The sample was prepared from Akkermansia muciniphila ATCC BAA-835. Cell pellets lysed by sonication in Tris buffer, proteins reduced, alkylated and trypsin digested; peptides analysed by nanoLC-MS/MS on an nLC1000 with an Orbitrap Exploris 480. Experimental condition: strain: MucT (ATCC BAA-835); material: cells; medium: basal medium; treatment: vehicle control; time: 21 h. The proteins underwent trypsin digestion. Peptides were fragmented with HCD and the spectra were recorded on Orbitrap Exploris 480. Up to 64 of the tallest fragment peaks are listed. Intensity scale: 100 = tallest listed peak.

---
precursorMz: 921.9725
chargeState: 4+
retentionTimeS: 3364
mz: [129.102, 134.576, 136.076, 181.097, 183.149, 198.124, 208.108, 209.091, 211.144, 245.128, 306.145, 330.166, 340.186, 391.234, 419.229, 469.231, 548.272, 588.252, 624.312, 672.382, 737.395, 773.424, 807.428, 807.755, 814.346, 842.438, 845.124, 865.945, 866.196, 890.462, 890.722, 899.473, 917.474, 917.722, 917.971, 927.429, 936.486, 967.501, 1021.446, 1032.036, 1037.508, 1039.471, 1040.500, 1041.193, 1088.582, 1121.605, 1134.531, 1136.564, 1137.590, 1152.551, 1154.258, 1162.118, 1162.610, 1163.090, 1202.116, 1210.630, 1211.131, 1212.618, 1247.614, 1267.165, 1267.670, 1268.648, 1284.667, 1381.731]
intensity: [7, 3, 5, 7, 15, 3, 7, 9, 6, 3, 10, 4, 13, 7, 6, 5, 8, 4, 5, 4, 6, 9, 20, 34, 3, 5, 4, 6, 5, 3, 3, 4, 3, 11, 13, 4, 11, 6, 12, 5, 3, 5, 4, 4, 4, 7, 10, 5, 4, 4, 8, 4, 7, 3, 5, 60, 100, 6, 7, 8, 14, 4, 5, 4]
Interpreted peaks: 1211.131 y20++ 13C, 1210.630 y20++, 807.755 y20+++ 13C, 807.428 y20+++, 183.149 int. PL-CO, 1267.670 y21++ 13C, 340.186 int. PLE, 917.971 precursor-NH3++++ 13C, 1021.446 b9-H2O, 936.486 y8, 917.722 precursor-NH3++++, 306.145 b3-NH3, 1134.531 b10-H2O, 773.424 y7, 209.091 b2-NH3, 548.272 b5-NH3, 1267.165 y21++, 1247.614 b11-H2O, 1121.605 y10, 208.108 b2-H2O, 1162.610 y19++ 13C, 211.144 int. PL, 967.501 y16++, 419.229 b4-NH3, 842.438 y14++, 624.312 int. PFLEH, 469.231 int. PLEE, 1032.036 y17++, 1284.667 y11, 136.076 imm(Y), 1039.471 b9, 1202.116 y20-NH3++, 1088.582 y18++, 330.166 int. TDI, 845.124 y21+++, 1152.551 b10, 1162.118 y19++, 672.382 y6, 890.462 y15-NH3++, 917.474 precursor-H2O++++, 245.128 int. PF, 198.124 a2
Peptide matches:
#1 QPPLEEETDIIPFLEHIWNVYGKYTAQQLGR, 0.90
Precursor mass error: -0.4 ppm
Explained intensity: 82%
Backbone bonds with an ion: 13 of 30
Protein match: Uncharacterized phage-associated protein-like protein (Amuc_2017, B2UP56)
Position in protein: 93-123
Species: Akkermansia muciniphila